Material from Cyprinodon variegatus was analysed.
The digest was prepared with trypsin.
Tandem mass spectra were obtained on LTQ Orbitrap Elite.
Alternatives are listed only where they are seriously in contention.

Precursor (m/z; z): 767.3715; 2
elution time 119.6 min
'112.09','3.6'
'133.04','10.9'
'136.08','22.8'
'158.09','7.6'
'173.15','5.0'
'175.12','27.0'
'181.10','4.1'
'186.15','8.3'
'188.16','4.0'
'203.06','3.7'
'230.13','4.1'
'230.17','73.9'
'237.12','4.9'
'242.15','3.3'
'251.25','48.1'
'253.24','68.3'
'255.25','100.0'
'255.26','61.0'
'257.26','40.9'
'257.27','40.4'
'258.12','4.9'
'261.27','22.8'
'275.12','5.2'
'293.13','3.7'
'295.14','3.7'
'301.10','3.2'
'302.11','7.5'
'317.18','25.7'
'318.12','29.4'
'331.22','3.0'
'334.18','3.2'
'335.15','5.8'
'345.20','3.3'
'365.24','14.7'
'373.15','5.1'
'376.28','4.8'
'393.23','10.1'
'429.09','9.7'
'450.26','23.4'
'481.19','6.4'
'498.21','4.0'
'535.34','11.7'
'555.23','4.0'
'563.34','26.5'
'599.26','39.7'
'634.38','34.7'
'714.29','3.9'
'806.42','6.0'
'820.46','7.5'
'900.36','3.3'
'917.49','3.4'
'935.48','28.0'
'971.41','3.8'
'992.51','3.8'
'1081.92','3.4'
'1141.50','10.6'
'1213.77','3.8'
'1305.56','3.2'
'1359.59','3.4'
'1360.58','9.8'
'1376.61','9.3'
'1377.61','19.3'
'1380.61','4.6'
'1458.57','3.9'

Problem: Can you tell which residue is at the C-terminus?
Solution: Arginine (R)

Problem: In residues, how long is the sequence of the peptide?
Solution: It has 10 residues.

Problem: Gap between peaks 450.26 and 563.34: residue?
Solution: A gap of 113.08 fits leucine or isoleucine (L/I), residue mass 113.08.

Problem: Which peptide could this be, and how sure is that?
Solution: [TMT6plex]-YGLAWDTYC[Carbamidomethyl]R (near certain)

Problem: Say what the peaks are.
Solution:
mz,ion
175.12,y1
335.15,y2
498.21,y3
599.26,y4
714.29,y5
900.36,y6
971.41,y7
1141.50,y9
393.23,b1
450.26,b2
563.34,b3
634.38,b4
820.46,b5
935.48,b6
158.09,y1-NH3
318.12,y2-NH3
481.19,y3-NH3
365.24,a1
535.34,a3
242.15,internal-GLA
373.15,internal-AWD
112.09,Imm-R-NH3
133.04,Imm-C(cam)
136.08,Imm-Y
230.17,cleaved tag

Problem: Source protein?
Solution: Delta(14)-sterol reductase TM7SF2 (A0A3Q2DA06), residues 410 to 419; it is shared, with other genes numbering 1.

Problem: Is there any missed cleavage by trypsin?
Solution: The peptide contains none.

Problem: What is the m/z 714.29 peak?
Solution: At m/z 714.29 the ion is y5, which denotes the last 5 residues (DTYCR), charge 1+.

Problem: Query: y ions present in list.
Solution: y1, y2, y3, y4, y5, y6, y7 and y9.